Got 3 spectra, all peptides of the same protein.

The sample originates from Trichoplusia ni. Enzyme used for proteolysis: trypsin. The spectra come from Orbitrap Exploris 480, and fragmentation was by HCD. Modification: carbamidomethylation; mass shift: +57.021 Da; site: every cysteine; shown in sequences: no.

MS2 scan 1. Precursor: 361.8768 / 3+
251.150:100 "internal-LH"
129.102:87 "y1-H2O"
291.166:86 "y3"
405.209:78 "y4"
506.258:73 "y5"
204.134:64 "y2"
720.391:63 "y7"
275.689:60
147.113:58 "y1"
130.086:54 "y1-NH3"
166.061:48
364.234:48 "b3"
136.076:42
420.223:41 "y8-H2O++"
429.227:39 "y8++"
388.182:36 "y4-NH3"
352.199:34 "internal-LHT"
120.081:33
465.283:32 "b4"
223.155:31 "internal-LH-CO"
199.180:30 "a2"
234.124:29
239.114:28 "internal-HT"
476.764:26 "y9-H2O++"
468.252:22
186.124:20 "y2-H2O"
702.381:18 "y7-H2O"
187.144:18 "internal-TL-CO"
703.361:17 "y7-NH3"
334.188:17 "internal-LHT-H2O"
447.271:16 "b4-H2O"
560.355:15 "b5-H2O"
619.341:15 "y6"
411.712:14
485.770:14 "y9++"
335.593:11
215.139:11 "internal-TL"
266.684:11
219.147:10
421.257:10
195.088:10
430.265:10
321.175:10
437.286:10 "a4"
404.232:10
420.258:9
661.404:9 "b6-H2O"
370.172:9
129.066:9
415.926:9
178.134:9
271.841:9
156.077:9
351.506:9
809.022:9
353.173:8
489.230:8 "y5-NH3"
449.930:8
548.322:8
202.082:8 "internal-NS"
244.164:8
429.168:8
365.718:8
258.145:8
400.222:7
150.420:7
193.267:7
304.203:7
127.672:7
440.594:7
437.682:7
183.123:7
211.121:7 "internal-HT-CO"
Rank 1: LLHTLTNSGK, 99%

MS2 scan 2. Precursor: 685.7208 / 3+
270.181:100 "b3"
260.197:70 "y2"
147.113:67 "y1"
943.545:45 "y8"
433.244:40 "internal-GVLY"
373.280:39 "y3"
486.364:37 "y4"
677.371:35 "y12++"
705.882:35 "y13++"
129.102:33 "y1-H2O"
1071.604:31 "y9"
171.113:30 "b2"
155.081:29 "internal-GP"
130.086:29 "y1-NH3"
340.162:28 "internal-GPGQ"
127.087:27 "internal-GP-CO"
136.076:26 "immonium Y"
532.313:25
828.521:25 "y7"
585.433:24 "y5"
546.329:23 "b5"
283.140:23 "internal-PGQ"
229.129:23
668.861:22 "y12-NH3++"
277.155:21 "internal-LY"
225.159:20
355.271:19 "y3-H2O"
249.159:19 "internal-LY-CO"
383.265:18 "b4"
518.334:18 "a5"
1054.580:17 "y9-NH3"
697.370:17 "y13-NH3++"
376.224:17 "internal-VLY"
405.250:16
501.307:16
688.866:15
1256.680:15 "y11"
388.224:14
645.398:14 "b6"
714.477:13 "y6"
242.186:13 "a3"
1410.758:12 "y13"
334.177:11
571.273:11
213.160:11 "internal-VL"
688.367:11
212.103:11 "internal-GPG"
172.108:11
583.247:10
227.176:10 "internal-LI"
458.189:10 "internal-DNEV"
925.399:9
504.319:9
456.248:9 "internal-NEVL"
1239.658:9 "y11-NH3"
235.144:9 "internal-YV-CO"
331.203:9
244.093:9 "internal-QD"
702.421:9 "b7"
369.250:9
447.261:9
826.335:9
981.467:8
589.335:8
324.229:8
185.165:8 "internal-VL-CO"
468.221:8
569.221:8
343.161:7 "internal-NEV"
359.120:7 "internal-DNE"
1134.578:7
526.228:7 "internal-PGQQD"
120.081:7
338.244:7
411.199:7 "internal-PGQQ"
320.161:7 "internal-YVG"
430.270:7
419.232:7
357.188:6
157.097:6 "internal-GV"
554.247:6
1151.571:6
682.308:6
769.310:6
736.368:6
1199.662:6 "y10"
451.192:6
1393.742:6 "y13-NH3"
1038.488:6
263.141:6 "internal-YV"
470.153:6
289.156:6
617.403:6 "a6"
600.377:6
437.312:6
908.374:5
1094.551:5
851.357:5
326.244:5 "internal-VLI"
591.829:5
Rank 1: IGVLYVGPGQQDNEVLILK, 99%

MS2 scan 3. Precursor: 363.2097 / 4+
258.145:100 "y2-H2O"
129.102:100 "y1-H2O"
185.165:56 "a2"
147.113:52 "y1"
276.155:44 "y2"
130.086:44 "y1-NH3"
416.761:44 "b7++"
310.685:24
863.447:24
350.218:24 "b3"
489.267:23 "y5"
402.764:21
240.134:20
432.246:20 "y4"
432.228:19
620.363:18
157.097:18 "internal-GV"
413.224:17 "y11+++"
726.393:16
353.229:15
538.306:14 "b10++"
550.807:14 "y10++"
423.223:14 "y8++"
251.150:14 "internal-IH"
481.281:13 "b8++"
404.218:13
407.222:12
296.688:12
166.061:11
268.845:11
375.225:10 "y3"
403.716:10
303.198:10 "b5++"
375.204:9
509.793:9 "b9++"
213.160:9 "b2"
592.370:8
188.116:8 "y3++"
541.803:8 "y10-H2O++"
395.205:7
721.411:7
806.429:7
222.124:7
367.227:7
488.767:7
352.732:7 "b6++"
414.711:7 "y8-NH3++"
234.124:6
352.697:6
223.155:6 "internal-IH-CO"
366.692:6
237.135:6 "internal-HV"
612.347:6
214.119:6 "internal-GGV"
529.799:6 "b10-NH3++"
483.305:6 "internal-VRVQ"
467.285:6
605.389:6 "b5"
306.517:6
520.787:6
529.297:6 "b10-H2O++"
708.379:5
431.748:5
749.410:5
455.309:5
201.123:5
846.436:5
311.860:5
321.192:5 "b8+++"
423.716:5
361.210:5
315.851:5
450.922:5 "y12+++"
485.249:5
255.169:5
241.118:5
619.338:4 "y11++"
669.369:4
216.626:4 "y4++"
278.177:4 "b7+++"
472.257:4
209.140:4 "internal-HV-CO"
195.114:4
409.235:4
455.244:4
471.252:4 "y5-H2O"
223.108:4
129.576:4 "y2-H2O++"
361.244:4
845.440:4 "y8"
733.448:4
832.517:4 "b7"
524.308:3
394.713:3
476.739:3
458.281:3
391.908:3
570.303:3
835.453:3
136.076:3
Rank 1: VIHVRVQEGGVEK, 99%

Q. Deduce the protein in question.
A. Tuberin (LOC113508080, A0A7E5X383).